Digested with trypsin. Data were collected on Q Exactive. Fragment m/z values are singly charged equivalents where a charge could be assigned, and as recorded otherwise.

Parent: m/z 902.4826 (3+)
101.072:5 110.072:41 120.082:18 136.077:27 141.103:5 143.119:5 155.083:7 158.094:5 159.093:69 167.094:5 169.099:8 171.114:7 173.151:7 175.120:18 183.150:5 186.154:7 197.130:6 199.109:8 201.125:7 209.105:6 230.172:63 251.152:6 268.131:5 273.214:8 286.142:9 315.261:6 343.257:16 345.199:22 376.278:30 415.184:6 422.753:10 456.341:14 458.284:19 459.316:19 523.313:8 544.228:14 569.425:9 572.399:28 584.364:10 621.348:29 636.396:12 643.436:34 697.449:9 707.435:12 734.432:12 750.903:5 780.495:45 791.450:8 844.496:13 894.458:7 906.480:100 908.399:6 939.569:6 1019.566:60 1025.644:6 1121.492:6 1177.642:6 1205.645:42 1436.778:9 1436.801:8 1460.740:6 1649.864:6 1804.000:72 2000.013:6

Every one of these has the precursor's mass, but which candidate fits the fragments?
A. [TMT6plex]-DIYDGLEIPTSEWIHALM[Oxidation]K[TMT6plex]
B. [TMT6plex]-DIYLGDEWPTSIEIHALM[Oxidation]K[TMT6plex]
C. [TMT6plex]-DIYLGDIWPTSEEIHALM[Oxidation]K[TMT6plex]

Final answer: C, [TMT6plex]-DIYLGDIWPTSEEIHALM[Oxidation]K[TMT6plex]. Looking at matched b and y ions, we get 10 for A, 12 for B and 15 for C.

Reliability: 99%
Fragment matches: 906.480 [b6+]; 159.093 [immonium W]; 230.172 [tag ion]; 1019.566 [b7+]; 780.495 [y5-CH4SO+]; 1205.645 [b8+]; 110.072 [immonium H]; 643.436 [y4-CH4SO+]; 376.278 [y1+]; 621.348 [b3+]; 572.399 [y3-CH4SO+]; 136.077 [immonium Y]; 345.199 [b1+]; 459.316 [y2-CH4SO+]; 458.284 [b2+]; 544.228 [internal PTSEE]; 844.496 [y5+]; 707.435 [y4+]; 636.396 [y3+]; 734.432 [b4+]; 422.753 [y5++]; 286.142 [internal LGD]; 1436.801 [y11-CH4SO+]; 523.313 [y2+]; 791.450 [b5+]; 199.109 [internal PT]; 171.114 [internal LG]; 209.105 [internal HA]; 415.184 [internal PTSE]; 251.152 [internal IH]; 750.903 [y11++]; 143.119 [internal LG-CO]